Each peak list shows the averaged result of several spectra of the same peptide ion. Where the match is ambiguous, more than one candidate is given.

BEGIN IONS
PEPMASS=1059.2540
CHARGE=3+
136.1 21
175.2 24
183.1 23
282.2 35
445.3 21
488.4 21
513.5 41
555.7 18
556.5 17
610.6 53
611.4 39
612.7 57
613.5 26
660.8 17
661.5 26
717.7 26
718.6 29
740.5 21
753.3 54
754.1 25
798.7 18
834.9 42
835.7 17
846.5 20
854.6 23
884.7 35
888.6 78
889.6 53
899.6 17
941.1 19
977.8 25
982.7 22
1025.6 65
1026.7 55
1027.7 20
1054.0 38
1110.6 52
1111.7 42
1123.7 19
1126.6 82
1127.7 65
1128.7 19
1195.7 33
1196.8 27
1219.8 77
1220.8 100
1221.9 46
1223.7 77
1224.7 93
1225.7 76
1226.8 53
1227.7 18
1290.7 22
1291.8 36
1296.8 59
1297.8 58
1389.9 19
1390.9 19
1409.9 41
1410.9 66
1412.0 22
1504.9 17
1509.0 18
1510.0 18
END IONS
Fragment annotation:
* 175.2 = y1
* 488.4 = y4
* 718.6 = y6
* 888.6 = y8
* 1025.6 = y9
* 513.5 = y9++
* 1126.6 = y10
* 1225.7 = y11
* 1296.8 = y12
* 1409.9 = y13
* 1509.0 = y14
* 740.5 = b6
* 854.6 = b7
* 982.7 = b9
* 1110.6 = b10
* 555.7 = b10++
* 1223.7 = b11
* 612.7 = b11++
* 717.7 = b13++
* 1504.9 = b14
* 753.3 = b14++
* 834.9 = b15++
* 1220.8 = b23-H2O++
* 136.1 = imm(Y)
* 889.6 = y8 isotope
* 1111.7 = b10 isotope
* 1127.7 = y10 isotope
* 1226.8 = y11 isotope
* 1297.8 = y12 isotope
* 1510.0 = y14 isotope
Assignment: RVEILENAGQLPLAYVLAVTHGLTEIAER
Probability correct: 99%
Other candidates: none
Calculated mass: 3174.7401 Da; Bond coverage: 17 of 28; Residues the ladder does not order: R1-E6, A8-G9, P12-L13, G22-L23, T24-E25, I26-E28

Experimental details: The sample under study is from Zea mays. Fragmentation mode: HCD. Expect fragment mass errors of up to 0.5 m/z.